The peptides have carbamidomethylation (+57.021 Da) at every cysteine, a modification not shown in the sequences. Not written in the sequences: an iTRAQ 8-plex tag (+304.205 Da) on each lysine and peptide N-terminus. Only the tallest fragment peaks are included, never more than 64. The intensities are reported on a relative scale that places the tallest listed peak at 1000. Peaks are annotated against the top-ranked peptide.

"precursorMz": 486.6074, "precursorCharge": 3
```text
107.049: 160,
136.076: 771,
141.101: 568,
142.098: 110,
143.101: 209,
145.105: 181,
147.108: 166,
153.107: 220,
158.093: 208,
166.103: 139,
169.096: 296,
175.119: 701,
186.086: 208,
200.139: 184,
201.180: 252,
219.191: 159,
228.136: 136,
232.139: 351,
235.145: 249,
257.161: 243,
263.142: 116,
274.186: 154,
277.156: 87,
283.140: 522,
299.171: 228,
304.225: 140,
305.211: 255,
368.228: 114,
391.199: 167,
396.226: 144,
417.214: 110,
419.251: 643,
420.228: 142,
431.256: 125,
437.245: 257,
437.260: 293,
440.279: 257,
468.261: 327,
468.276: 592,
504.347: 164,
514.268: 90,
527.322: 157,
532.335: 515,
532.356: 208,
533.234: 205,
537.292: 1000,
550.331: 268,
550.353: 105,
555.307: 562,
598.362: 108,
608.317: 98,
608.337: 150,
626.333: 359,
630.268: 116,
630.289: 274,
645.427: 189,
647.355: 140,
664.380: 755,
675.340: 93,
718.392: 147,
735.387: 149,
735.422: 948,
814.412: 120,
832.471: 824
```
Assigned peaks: y1+ +R (175.119), y2+ +V (274.186), y3+ +Y (437.245), y4+ +L (550.331), y5+ +N (664.380), y6+ +A (735.422), y7+ +P (832.471), b1+ +Y (468.276), b2+ +S (555.307), b3+ +A (626.333), y1-NH3+ (158.093), y2-NH3+ (257.161), y3-NH3+ (420.228), y5-NH3+ (647.355), y6-NH3+ (718.392), b2-H2O+ (537.292), b3-H2O+ (608.337), a1+ (440.279), a2+ (527.322), a3+ (598.362), int(AP-CO) (141.101), int(AP) (169.096), int(AN) (186.086), int(NL-CO) (200.139), int(NL) (228.136), int(LY) (277.156), int(PAN) (283.140), int(ANL) (299.171), int(NLY) (391.199), int(PANL) (396.226), immonium Y (136.076), tag ion (305.211)
Peptide: YSAPANLYVR [99%]
Mods: only the fixed ones
Elemental formula: C60[13C]7H104N17[15N]O18
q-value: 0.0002
Measured neutral mass: 1456.800 Da
Order not fixed by the main ion series: none

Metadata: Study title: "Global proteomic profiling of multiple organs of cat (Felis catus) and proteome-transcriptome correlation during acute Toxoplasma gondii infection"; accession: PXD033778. Organism of origin: Felis catus. Recorded for this sample: time: 7 days post-infection. The proteins underwent trypsin digestion. The instrument used was TripleTOF 5600.